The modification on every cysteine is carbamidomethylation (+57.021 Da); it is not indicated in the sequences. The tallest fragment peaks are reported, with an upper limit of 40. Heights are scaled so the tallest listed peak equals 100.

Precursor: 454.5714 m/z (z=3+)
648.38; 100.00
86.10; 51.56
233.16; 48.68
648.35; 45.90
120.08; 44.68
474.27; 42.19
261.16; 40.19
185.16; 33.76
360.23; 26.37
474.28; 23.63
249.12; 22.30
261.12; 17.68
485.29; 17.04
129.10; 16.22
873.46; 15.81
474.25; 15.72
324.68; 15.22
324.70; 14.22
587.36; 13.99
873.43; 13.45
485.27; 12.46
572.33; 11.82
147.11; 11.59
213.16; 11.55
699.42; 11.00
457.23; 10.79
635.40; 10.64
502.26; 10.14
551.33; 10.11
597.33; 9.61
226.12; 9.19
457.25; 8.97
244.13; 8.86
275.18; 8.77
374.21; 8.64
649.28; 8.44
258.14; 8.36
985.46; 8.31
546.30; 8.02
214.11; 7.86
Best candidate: IVFEDGNINVNK, probability 99%
Mods: none | Share of listed intensity explained: 41% | Backbone bonds with an ion: 7 of 11 | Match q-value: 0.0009 | Protein: Dihydropyrimidinase-related protein 1 (CRMP1, Q14194) | Protein positions: 452-463 | Species: Homo sapiens | Residues whose order the peaks leave open: I1-V2, D5-N7, N9-V10
Annotation:
86.10  imm L/I
120.08  imm F
474.27  y4
261.16  y2
185.16  a2
360.23  b3
129.10  y1-H2O
587.36  y5
873.43  y8
147.11  y1
213.16  b2
457.25  y4-NH3
244.13  y2-NH3
985.46  b9-NH3

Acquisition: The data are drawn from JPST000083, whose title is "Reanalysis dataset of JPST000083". The biological material was derived from Homo sapiens. Conditions of this sample: strain: 414C2 induced pluripotent stem cell line; material: cells. Enzyme used for proteolysis: trypsin. Recorded on TripleTOF 5600.